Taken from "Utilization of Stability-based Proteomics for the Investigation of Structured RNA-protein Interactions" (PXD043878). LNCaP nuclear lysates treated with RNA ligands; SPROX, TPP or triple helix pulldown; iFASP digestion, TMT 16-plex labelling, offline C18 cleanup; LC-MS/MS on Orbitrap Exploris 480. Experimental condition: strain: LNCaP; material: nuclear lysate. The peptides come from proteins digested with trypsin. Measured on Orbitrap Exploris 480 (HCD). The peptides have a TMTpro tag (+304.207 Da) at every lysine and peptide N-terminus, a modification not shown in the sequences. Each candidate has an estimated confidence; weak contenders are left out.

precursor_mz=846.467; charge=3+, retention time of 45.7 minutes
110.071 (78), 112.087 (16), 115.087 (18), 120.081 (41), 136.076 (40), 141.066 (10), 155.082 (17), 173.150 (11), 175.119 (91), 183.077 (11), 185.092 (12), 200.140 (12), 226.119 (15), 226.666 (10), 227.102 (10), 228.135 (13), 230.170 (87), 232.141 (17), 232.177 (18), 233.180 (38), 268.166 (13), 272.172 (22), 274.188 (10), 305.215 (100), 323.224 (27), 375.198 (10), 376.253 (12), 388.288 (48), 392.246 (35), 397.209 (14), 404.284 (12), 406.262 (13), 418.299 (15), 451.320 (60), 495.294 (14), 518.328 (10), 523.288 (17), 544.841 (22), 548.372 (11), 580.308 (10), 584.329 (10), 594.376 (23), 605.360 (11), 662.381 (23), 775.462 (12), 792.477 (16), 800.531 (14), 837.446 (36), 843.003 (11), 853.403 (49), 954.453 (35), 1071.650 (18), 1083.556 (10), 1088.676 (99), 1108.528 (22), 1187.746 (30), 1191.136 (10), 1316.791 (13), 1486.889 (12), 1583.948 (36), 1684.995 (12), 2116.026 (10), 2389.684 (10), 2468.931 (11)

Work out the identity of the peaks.
mz,ion
451.320,y1 +K
1088.676,y7
544.841,y7^2
1187.746,y8 +V
594.376,y8^2
1316.791,y9 +E
1486.889,y11 +GL
1583.948,y12 +P
792.477,y12^2
1684.995,y13 +T
843.003,y13^2
392.246,b1 +S
523.288,b2 +M
580.308,b3 +G
853.403,b6 +TGD
954.453,b7 +T
1108.528,b9 +PG
800.531,y4-NH3
1071.650,y7-NH3
495.294,a2
268.166,internal-PGL
397.209,internal-PGLE
112.087,Imm-R-NH3
305.215,cleaved tag

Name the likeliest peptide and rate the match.
SMGTGDTPGLEVPSSPLRK (confidence 99%)

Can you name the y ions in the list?
y1, y7, y8, y9, y11, y12 and y13.

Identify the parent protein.
Zinc finger C3HC-type protein 1 (ZC3HC1, Q86WB0), residues 381 to 399.

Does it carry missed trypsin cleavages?
The chain stayed uncut after R18, which makes 1.